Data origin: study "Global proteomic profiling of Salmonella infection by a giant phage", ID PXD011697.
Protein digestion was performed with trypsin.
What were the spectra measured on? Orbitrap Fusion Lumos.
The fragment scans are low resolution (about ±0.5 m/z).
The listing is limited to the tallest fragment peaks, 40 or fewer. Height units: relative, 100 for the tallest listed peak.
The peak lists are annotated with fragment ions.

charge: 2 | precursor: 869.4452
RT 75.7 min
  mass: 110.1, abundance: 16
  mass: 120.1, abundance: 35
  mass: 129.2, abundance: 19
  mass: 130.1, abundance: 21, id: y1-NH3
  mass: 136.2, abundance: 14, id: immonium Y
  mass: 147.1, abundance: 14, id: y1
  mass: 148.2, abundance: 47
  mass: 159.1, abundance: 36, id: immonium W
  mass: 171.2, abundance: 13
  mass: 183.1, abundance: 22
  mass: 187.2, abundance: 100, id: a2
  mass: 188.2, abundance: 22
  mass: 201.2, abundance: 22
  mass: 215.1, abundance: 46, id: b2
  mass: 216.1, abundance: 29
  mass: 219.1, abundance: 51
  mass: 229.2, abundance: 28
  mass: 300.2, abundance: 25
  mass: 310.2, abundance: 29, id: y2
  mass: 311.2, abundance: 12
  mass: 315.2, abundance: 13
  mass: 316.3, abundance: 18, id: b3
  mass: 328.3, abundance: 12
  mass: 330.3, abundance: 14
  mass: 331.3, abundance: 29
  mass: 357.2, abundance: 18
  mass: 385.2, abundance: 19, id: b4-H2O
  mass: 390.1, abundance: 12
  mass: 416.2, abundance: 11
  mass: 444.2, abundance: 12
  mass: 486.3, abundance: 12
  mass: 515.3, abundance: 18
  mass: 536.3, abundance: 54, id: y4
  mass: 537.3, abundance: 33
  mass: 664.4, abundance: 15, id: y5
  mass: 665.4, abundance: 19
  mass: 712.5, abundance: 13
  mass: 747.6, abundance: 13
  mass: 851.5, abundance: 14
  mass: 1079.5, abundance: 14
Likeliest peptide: TITSWADLWKPEYK 0.90
PTMs: none
Elemental formula: C83H120N18O23
Precursor error: -0.9 ppm
Matched intensity: 38%
Backbone bonds with an ion: 6 of 13
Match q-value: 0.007